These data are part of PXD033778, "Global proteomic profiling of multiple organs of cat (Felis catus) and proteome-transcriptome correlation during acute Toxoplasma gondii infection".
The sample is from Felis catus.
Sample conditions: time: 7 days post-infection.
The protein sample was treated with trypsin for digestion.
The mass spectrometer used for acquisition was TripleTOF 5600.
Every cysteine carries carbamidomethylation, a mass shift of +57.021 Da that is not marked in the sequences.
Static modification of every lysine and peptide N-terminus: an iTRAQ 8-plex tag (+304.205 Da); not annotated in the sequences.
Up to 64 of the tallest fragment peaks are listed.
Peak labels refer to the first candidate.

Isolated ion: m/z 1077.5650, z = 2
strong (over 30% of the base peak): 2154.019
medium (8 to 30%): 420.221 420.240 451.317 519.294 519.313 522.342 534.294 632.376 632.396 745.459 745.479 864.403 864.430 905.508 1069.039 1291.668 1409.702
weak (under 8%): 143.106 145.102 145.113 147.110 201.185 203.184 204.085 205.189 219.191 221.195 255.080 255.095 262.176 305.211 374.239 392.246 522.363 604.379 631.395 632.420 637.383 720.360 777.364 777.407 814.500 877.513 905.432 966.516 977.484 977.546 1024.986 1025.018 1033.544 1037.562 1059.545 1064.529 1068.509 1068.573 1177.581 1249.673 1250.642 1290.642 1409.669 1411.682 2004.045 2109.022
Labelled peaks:
y_1 +K: 451.317
y_2 +A: 522.363
y_3 +D: 637.383
y_7: 1037.562
y_7++: 519.294
y_9 +PD: 1249.673
y_10 +C: 1409.702
b_1 +D: 420.240
b_2 +V: 519.313
b_3 +L: 632.396
b_4 +I: 745.479
b_5 +C: 905.508
a_1: 392.246
a_5: 877.513
parent-H2O++: 1068.573
intact tag: 305.211
Peptide candidates:
  DVLICPDASLEDAK	90%
Modifications: only the fixed ones
Molecular formula: C79[13C]14H156N22[15N]2O31S
Protein: DJ-1/PfpI domain-containing protein (PARK7, A0ABI7ZWL6)
Residues: 49-62
Protein's organism: Felis catus
Order taken from the database: P6-D7, A8-E11